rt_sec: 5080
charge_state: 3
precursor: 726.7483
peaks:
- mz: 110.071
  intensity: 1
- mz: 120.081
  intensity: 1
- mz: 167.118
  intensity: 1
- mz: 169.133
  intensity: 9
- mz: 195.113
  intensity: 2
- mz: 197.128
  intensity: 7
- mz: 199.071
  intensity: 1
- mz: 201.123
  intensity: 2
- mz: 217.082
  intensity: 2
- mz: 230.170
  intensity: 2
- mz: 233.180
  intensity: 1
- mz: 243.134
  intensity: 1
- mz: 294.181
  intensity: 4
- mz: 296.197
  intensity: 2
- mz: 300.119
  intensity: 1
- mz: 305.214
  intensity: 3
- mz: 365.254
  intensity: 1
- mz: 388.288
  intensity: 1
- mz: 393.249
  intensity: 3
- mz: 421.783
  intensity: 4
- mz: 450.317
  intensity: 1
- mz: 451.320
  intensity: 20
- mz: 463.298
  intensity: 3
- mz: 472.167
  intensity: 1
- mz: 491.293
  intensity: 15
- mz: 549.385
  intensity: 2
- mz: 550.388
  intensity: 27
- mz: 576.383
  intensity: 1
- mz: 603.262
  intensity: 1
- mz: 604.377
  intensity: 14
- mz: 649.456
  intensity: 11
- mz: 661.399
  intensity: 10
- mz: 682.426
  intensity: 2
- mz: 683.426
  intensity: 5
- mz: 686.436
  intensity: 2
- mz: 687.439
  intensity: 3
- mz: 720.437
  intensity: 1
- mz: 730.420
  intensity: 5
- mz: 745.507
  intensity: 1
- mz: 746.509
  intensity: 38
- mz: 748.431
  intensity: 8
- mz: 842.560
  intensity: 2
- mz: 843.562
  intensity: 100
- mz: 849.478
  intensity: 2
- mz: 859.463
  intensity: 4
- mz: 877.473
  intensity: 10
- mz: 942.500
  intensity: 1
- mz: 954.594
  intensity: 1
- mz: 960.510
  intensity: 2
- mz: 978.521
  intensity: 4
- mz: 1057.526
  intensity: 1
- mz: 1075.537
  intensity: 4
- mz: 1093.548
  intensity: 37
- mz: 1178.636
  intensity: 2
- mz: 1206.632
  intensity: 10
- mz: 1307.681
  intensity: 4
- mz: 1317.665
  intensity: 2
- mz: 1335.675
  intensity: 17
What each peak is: {"843.562": "y5+", "746.509": "y4+", "1093.548": "b7+", "550.388": "y2+", "451.320": "y1+", "1335.675": "b9+", "491.293": "b1+", "604.377": "b2+", "649.456": "y3+", "661.399": "b3+", "877.473": "b5+", "1206.632": "b8+", "169.133": "internal PV-CO", "748.431": "b4+", "197.128": "internal PV", "730.420": "b4-H2O+", "1075.537": "b7-H2O+", "978.521": "b6+", "294.181": "internal PPV", "859.463": "b5-H2O+", "1307.681": "a9+", "305.214": "cleaved tag", "463.298": "a1+", "393.249": "internal PPVV", "960.510": "b6-H2O+", "195.113": "internal PP", "217.082": "internal SE", "1178.636": "a8+", "849.478": "a5+", "296.197": "internal PVV", "1317.665": "b9-H2O+", "954.594": "y6-H2O+", "199.071": "internal SE-H2O", "576.383": "a2+", "243.134": "internal LE", "720.437": "a4+", "167.118": "internal PP-CO"}
Candidates, best first:
* [TMTpro]-WIGSETDLEPPVVK[TMTpro]	0.99
Chemical formula: C88[13C]14H162N18[15N]4O29 | Precursor neutral mass: 2177.223 Da | Residues the ladder does not order: none

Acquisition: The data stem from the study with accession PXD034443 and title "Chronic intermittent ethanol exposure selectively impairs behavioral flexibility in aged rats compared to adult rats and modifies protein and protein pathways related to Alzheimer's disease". Sample source (organism): Rattus norvegicus. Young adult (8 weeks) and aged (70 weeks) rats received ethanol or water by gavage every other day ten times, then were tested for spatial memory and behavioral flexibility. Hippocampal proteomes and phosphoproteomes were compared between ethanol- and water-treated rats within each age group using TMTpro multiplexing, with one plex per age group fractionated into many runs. Sample details: material: hippocampus; time: aged (70 weeks old at start); tmt mix: ethanol gavage and water gavage rats; fraction: 2. Proteins were proteolysed with trypsin. MS/MS acquired on Q Exactive HF.